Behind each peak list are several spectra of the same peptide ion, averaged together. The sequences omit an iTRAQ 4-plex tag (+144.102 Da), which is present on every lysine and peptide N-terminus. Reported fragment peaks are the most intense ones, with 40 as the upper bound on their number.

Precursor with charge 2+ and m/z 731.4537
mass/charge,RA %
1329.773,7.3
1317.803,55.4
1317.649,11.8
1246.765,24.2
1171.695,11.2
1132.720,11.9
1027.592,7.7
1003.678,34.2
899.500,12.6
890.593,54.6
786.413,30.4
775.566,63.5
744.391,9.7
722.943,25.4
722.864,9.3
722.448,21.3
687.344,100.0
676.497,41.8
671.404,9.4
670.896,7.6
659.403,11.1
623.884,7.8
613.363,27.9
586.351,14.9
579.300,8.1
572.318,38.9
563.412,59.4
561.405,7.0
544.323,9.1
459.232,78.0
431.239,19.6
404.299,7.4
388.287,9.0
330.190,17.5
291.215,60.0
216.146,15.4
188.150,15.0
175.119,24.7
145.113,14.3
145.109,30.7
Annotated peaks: 291.22 = y1, 563.41 = y2, 676.50 = y3, 775.57 = y4, 388.29 = y4^2, 890.59 = y5, 1003.68 = y6, 1132.72 = y7, 1246.77 = y8, 623.88 = y8^2, 216.15 = b1, 330.19 = b2, 459.23 = b3, 572.32 = b4, 687.34 = b5, 786.41 = b6, 899.50 = b7, 1171.70 = b8, 586.35 = b8^2, 188.15 = a1, 431.24 = a3, 544.32 = a4, 722.45 = precursor-H2O^2, 722.94 = precursor-NH3^2, 145.11 = whole tag
Candidate sequences:
  ANELDVLKK, high
PTMs: only the fixed ones; Chemical formula: C57[13C]9H116N15[15N]3O18; Monoisotopic mass: 1460.8928 Da

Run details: Sample source (organism): Plasmodium falciparum. Fragment ions were generated by HCD.